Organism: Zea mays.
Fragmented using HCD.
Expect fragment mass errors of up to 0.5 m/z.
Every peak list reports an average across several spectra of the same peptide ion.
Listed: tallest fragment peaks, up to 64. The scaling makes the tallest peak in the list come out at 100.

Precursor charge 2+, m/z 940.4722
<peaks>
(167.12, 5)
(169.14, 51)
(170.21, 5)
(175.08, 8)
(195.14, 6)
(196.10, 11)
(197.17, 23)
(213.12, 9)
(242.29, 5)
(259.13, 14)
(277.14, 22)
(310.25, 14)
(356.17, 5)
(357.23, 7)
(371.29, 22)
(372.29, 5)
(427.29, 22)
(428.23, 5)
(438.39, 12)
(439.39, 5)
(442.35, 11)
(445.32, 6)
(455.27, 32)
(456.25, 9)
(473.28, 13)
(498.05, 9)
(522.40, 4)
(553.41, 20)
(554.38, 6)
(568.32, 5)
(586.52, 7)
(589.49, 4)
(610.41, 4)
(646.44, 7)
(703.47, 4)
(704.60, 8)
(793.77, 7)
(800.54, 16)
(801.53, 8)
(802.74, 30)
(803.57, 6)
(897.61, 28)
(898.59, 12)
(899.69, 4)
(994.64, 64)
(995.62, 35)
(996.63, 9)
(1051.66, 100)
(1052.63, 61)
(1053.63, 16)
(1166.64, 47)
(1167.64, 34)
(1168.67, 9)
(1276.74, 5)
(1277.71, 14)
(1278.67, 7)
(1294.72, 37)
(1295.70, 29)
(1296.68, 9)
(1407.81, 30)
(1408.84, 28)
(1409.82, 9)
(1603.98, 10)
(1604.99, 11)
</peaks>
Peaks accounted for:
m/z 175.08: y1 +R
m/z 371.29: y3 +PV
m/z 442.35: y4 +A
m/z 589.49: y5 +F
m/z 646.44: y6 +G
m/z 703.47: y7 +G
m/z 800.54: y8 +P
m/z 897.61: y9 +P
m/z 994.64: y10 +P
m/z 498.05: y10^2+
m/z 1051.66: y11 +G
m/z 1166.64: y12 +D
m/z 1294.72: y13 +Q
m/z 1407.81: y14 +L
m/z 704.60: y14^2+
m/z 1603.98: y16 +PV
m/z 802.74: y16^2+
m/z 277.14: b2 +EM[+15.9949]
m/z 473.28: b4 +PV
m/z 586.52: b5 +L
m/z 1276.74: y13-18
m/z 1277.71: y13-17
m/z 259.13: b2-18
m/z 356.17: b3-18
m/z 357.23: b3-17
m/z 455.27: b4-18
m/z 568.32: b5-18
m/z 445.32: a4
m/z 372.29: y3 13C
m/z 456.25: b4-18 13C
m/z 898.59: y9 13C
m/z 995.62: y10 13C
m/z 1052.63: y11 13C
m/z 1167.64: y12 13C
m/z 1278.67: y13-17 13C
m/z 1295.70: y13 13C
m/z 1408.84: y14 13C
m/z 1604.99: y16 13C
Interpretation: EM[+15.9949]PVLQDGPPPGGFAPVR
Confidence in the match: 99%
Molecular formula: C84H130N22O25S
Calculated monoisotopic mass: 1878.9298 Da
Share of listed intensity explained: 74%
Bond coverage: 14 of 17